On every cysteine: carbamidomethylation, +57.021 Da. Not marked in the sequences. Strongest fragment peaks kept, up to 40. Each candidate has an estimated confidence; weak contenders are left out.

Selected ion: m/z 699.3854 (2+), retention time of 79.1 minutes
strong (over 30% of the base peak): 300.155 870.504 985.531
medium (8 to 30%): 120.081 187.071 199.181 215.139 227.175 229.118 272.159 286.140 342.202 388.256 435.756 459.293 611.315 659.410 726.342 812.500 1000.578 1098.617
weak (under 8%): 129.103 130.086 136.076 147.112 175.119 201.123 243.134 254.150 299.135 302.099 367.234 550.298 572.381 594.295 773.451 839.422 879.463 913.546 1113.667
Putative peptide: ADLLDPNSLAGAIK
Certainty: 99%
Modifications: none | Protein match: Dihydroflavonol 4-reductase (A0A3Q7G8S3) | Position in protein: 536-549 | Taxon: Solanum lycopersicum | Precursor neutral mass: 1396.756 Da
Assigned peaks:
m/z 147.112: y1
m/z 388.256: y4
m/z 459.293: y5
m/z 572.381: y6
m/z 659.410: y7
m/z 773.451: y8
m/z 870.504: y9
m/z 435.756: y9^2+
m/z 985.531: y10
m/z 1098.617: y11
m/z 187.071: b2
m/z 300.155: b3
m/z 129.103: y1-H2O
m/z 130.086: y1-NH3
m/z 272.159: a3
m/z 199.181: LL-CO internal
m/z 201.123: SL internal
m/z 227.175: LL internal
m/z 229.118: DL internal
m/z 299.135: PNS internal
m/z 342.202: DLL internal

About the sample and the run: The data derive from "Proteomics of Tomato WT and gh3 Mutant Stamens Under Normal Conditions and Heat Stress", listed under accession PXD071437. The sample was prepared from Solanum lycopersicum. The sample: strain: Micro-Tom; material: stamens from 10 mm floral buds. Digestion of the proteins employed trypsin. Mass spectrometer used: Q Exactive.